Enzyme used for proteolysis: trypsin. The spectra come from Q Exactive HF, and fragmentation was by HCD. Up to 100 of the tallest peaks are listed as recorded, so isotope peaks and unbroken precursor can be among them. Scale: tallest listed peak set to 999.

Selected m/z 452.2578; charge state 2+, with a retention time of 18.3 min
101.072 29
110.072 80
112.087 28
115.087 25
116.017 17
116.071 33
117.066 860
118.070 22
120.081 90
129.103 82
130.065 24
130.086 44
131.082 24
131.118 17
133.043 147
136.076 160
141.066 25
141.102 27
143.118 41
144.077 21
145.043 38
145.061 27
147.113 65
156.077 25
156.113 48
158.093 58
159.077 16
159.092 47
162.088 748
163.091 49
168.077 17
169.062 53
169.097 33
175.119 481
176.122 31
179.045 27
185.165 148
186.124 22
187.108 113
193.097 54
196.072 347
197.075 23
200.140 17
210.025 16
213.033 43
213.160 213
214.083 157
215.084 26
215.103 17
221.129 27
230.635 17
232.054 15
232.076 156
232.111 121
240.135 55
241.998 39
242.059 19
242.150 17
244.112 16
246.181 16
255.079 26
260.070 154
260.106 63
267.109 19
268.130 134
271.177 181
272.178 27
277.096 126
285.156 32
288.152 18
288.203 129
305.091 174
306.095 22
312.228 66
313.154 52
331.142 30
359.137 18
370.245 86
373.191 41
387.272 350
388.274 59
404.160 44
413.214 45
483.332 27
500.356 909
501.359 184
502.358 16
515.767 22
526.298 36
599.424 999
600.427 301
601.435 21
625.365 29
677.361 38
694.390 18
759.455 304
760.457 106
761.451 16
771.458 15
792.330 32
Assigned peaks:
m/z 175.119: y1 +R
m/z 288.203: y2 +I
m/z 387.272: y3 +V
m/z 500.356: y4 +I
m/z 599.424: y5 +V
m/z 759.455: y6 +C(cam)
m/z 145.061: b1 +(cam)-S
m/z 305.091: b2 +C(cam)
m/z 404.160: b3 +V
m/z 158.093: y1-NH3
m/z 271.177: y2-NH3
m/z 370.245: y3-NH3
m/z 483.332: y4-NH3
m/z 117.066: a1
m/z 277.096: a2
m/z 185.165: VI-CO internal
m/z 213.160: VI internal
m/z 232.111: C(cam)V-CO internal
m/z 260.106: C(cam)V internal
m/z 312.228: VIV internal
m/z 373.191: C(cam)VI internal
m/z 112.087: imm R-NH3
m/z 133.043: imm C(cam)
m/z 118.070: a1 iso1
m/z 176.122: y1 iso1
m/z 272.178: y2-NH3 iso1
m/z 306.095: b2 iso1
m/z 388.274: y3 iso1
m/z 501.359: y4 iso1
m/z 502.358: y4 iso2
m/z 600.427: y5 iso1
m/z 601.435: y5 iso2
m/z 760.457: y6 iso1
Rank 1: (cam)-SC(cam)VIVIR (fairly confident, 90%)
Bond coverage: 6 of 6
Measured neutral mass: 902.501 Da
Order taken from the database: none